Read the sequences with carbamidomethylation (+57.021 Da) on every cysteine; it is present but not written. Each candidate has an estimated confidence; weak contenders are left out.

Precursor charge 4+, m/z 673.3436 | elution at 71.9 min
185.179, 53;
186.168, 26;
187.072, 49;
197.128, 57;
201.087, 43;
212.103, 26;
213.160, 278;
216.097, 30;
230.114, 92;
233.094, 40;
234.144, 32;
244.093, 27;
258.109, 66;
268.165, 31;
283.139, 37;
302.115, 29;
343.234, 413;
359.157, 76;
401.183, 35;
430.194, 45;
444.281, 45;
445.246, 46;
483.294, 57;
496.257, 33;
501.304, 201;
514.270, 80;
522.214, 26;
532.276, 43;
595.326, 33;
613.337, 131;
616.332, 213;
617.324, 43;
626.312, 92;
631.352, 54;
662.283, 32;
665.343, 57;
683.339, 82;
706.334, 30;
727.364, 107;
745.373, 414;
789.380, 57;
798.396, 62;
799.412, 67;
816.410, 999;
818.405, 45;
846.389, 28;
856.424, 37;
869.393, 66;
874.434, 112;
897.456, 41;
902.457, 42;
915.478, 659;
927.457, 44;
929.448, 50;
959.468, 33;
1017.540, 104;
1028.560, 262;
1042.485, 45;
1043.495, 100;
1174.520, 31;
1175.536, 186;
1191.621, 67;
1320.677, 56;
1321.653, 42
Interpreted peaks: 343.234: y(3) | 444.281: y(4) | 501.304: y(5) | 616.332: y(6) | 745.373: y(7) | 816.410: y(8) | 915.478: y(9) | 1028.560: y(10) | 1191.621: y(11) | 1320.677: y(12) | 213.160: b(2) | 445.246: b(4) | 532.276: b(5) | 631.352: b(6) | 874.434: b(9) | 483.294: y(5)-H2O | 727.364: y(7)-H2O | 798.396: y(8)-H2O | 897.456: y(9)-H2O | 514.270: b(5)-H2O | 613.337: b(6)-H2O | 799.412: b(8)-H2O | 856.424: b(9)-H2O | 187.072: int(GE) | 197.128: int(PV) | 201.087: int(AE) | 212.103: int(TQ-H2O) | 230.114: int(TQ) | 233.094: int(MT) | 244.093: int(GEG) | 258.109: int(QE) | 268.165: int(PVA) | 359.157: int(TQE) | 430.194: int(ATQE) | 626.312: int(PVATQE)
Likeliest peptide: VIMTSVGEGPVATQEYLVAEDGTPVK
Match confidence: 0.99
Modifications: none
Molecular formula: C118H192N28O41S
Precursor error: -2.5 ppm
Matched intensity: 78%
Backbone bonds with an ion: 15 of 25
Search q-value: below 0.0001
From protein: Diphosphomevalonate decarboxylase (SMACR_03607, A0A8S8ZZ78)
Position in protein: 366-391
Precursor neutral mass: 2689.345 Da
Order taken from the database: V1-I2, M3-T4, G7-G9, P10-Q14, P24-K26

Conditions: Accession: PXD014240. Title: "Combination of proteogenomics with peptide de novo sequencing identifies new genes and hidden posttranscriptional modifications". The sample was prepared from Sordaria macrospora. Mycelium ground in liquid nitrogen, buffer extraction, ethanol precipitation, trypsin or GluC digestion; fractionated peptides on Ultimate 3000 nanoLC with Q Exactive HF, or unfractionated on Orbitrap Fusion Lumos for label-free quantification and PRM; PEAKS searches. Sample details: strain: R19027 (wild type); genotype: wild type; genome: PRJNA391581; material: mycelium; time: 7 days; medium: BMM liquid medium; method: trypsin digestion, pH 8. Proteolysis: trypsin.